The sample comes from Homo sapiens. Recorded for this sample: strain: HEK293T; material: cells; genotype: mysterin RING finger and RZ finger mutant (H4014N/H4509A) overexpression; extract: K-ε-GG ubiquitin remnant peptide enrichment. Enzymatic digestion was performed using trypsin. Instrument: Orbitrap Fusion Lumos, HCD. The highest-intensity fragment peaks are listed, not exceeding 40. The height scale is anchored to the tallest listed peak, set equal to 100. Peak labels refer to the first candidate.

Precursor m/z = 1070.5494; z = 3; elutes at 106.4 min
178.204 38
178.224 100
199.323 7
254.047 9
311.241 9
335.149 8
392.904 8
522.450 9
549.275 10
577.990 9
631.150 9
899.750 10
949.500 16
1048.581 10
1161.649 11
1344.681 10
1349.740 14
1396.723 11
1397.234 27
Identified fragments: 335.149 [y2 +C(+57.02)R], 549.275 [y4 +TL], 949.500 [y8], 1048.581 [y9 +V], 1161.649 [y10 +I], 1349.740 [y12 +ST], 1396.723 [y25++], 1397.234 [y25++ 13C]
Putative peptide: STTGAPSTTADSK(+114.04)LSNQVSTIVSLLSTLC(+57.02)R
Reliability: 0.60
Alternative assignments: another sequence or form (confidence 0.40)